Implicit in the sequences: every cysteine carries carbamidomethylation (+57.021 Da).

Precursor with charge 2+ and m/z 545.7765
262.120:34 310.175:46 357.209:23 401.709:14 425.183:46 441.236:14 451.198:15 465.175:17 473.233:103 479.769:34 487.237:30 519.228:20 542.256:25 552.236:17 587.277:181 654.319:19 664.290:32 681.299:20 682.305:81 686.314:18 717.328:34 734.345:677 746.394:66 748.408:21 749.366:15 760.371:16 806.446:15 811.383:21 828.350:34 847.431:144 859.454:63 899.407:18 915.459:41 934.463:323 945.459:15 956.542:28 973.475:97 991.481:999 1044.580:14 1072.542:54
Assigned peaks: 310.175 = y2 +YK | 473.233 = y3 +Y | 587.277 = y4 +N | 734.345 = y5 +F | 847.431 = y6 +I | 934.463 = y7 +S | 991.481 = y8 +G | 357.209 = b4 | 717.328 = y5-NH3 | 973.475 = y8-H2O | 487.237 = y8-H2O^2
Peptide call: VGSIFNYYK
Chance of being right: 0.99
Modifications: none
Explained intensity: 76%
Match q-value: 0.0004
Measured neutral mass: 1089.538 Da
Specificity: one end was not made by the enzyme

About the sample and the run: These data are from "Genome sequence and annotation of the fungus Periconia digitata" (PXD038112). The sample derives from Periconia digitata. Recorded for this sample: strain: Y3 (CNCM I-4278); material: mycelium. Cleaved with trypsin. The instrument used was timsTOF Pro.